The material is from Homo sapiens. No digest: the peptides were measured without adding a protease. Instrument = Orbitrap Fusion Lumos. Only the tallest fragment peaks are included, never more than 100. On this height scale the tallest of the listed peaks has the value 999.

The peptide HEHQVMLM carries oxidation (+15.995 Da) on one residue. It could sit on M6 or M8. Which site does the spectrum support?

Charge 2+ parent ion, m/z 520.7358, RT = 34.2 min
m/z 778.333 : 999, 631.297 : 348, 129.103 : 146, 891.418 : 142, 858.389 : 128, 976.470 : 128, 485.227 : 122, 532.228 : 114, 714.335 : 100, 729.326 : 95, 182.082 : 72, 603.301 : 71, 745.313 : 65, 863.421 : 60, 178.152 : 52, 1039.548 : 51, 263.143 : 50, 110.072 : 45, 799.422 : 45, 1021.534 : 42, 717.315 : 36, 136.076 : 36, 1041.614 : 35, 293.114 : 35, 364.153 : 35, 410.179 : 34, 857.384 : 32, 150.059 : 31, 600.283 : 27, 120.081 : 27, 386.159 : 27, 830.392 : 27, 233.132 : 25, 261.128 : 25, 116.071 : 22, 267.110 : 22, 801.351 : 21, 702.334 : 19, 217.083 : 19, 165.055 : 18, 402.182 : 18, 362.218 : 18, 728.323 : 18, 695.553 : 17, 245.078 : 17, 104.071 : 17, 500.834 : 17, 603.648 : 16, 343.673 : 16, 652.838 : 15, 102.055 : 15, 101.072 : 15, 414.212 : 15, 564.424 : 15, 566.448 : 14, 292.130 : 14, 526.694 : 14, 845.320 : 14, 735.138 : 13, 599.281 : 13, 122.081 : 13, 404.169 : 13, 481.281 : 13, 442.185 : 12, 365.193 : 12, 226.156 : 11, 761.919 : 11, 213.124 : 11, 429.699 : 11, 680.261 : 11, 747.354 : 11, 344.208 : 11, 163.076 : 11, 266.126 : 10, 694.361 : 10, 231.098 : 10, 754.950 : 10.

Modification site M6, peptide HEHQVM(ox)LM. Looking at y2 at 263.143, b6 at 778.333 and b7 at 891.418, the match is with M6, not with M8.

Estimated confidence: 0.99
Annotation: 101.072 is imm(Q), 102.055 is imm(E), 110.072 is imm(H), 150.059 is y1, 233.132 is int. M(ox)L-CO, 261.128 is int. M(ox)L, 263.143 is y2, 266.126 is int. HQ, 267.110 is b2, 365.193 is int. HQV, 386.159 is b3-H2O, 404.169 is b3, 410.179 is y3, 532.228 is b4, 603.301 is a5, 631.297 is b5, 714.335 is b6-CH4SO, 778.333 is b6, 863.421 is a7, 891.418 is b7